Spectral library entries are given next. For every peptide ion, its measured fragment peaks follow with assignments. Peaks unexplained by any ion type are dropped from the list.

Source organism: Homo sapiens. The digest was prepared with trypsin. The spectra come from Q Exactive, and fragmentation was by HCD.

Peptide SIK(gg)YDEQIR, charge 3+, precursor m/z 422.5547
101.072 8 imm Q
102.056 12 imm E
136.076 65 imm Y
173.129 100 a2+
175.119 46 y1+
201.123 13 b2+
288.204 14 y2+
416.263 15 y3+
545.307 15 y4+
660.334 21 y5+
823.396 13 y6+
Confidence: confident

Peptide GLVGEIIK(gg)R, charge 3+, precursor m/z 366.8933
143.118 100 a2+
171.113 26 b2+
175.119 27 y1+
286.140 14 internal VGE
417.258 29 y2+
530.343 39 y3+
643.427 27 y4+
829.491 21 y6+
Confidence: confident

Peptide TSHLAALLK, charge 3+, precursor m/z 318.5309
110.072 54 imm H
129.103 82 y1-H2O+
130.087 61 y1-NH3+
147.113 100 y1+
256.166 30 internal LAA
260.197 65 y2+
308.136 23 b3-H2O+
326.147 25 b3+
338.183 25 internal SHL
369.250 15 internal LAAL
383.254 14 y7++
409.221 17 internal SHLA
444.319 15 y4+
515.357 17 y5+
628.440 24 y6+
Confidence: confident